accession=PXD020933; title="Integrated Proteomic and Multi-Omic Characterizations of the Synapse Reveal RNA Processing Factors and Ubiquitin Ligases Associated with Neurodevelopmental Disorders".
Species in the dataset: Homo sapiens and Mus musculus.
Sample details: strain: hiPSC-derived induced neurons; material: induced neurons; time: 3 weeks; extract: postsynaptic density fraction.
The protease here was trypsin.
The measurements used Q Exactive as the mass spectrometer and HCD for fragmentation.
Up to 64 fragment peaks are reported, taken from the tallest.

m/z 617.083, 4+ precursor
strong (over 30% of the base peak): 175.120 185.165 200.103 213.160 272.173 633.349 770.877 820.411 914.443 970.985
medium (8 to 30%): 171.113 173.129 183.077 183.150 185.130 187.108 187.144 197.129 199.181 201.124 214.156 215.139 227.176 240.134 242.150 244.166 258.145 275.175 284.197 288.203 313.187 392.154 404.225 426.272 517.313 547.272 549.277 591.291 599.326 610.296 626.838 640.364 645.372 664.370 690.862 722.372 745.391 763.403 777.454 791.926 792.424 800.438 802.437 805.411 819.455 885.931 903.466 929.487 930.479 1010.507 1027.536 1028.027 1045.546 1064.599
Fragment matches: 171.113: LG internal, 175.120: y1+, 185.130: LA internal, 185.165: a2+, 199.181: LL-CO internal, 200.103: AQ internal, 213.160: b2+, 214.156: QL-CO internal, 227.176: LL internal, 242.150: QL internal, 284.197: b3+, 313.187: LAQ internal, 426.272: LAQL internal, 547.272: y13+++, 549.277: y4+, 633.349: y10++, 690.862: y11++, 770.877: y12++, 820.411: y13++, 885.931: y14++, 914.443: y15++, 970.985: y16++
Peptide: VLAQLLGMVC[+57.0215]DVRPQVHPNYR
How sure: 90%
PTMs: carbamidomethylation on C10
Elemental formula: C108H177N33O29S2
Intensity explained: 55%
Backbone bonds with an ion: 11 of 20
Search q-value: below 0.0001
Species: Homo sapiens
Observed mass: 2464.303 Da
Order not shown by the fragments: V1-L2, Q4-L5, V12-H17, P18-Y20